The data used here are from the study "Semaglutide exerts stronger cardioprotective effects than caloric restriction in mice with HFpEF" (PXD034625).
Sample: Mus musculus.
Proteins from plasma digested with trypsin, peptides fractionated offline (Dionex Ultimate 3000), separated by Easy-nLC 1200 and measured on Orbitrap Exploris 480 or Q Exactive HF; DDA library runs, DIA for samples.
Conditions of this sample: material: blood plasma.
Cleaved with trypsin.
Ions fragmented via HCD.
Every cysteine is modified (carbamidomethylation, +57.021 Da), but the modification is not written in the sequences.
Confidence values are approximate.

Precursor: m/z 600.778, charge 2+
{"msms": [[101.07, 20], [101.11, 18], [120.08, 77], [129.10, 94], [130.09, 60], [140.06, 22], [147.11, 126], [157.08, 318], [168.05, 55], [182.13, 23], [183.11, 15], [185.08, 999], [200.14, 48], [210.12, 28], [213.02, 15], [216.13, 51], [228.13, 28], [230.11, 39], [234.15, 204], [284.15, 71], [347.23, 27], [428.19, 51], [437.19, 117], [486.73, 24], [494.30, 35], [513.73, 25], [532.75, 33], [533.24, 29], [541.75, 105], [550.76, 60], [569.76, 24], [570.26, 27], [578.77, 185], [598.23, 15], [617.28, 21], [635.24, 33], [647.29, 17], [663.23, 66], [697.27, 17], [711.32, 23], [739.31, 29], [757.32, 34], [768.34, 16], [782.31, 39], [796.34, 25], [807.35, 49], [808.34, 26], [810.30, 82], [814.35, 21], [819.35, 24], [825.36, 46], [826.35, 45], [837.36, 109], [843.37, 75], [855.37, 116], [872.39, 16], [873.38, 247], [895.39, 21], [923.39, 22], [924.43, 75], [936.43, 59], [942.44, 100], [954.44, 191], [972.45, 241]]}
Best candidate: TQVPEVFLSK with an iron(III) ion in place of three protons (+52.911 Da); the site is not settled
Probability: 40%
Labelled peaks: 147.11 -> y1, 234.15 -> y2, 347.23 -> y3, 494.30 -> y4, 230.11 -> b2, 129.10 -> y1-H2O, 130.09 -> y1-NH3, 216.13 -> y2-H2O, 101.07 -> imm. Q, 101.11 -> imm. K, 120.08 -> imm. F